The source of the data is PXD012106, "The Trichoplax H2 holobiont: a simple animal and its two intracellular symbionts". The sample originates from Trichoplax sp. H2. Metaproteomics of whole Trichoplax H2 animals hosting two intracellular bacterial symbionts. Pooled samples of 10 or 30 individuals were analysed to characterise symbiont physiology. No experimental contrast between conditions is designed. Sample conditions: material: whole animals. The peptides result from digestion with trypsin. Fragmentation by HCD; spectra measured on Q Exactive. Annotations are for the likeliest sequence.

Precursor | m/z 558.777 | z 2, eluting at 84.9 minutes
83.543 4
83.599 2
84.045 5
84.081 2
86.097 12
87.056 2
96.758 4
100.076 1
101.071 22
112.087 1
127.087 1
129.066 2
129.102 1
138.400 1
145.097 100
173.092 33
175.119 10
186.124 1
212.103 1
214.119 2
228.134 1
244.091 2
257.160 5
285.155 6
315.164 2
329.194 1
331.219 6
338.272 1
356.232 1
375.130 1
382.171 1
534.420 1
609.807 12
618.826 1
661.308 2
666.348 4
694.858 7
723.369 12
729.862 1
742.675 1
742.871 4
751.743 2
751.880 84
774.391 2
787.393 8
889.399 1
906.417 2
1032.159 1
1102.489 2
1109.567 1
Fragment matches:
imm(L/I) 86.097
a2 101.071
imm(R-NH3) 112.087
b2 129.066
y1 175.119
b3 244.091
y3 329.194
y6 661.308
y7 774.391
Rank 1: GADVIC(+57.02)ATPGR
Confidence: 90%
Modified residues: carbamidomethylation on C6; Monoisotopic mass: 1115.5393 Da; Intensity explained: 14%; Backbone bonds with an ion: 6 of 10; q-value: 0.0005; From protein: RNA helicase (TRIADDRAFT_55837, B3RW01); Position in protein: 211-221; Residues the ladder does not order: G1-A2, C6-T8, P9-G10